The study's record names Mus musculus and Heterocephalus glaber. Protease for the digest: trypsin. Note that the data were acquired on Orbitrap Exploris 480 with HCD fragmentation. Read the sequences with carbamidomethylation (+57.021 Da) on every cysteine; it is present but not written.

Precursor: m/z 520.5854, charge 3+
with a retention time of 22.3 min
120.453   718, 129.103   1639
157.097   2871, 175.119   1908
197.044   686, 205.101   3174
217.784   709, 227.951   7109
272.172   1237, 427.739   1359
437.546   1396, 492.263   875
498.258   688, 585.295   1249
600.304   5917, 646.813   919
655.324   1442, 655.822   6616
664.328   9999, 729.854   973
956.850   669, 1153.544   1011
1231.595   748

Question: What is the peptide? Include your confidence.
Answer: TMQSEETRVWHR 0.99

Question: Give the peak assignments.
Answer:
y10(2+)	664.328
y10-NH3(2+)	655.822
y9(2+)	600.304
a2	205.101
y1	175.119
y10-H2O(2+)	655.324
y6(2+)	427.739
y11(2+)	729.854
y7(2+)	492.263
y3	498.258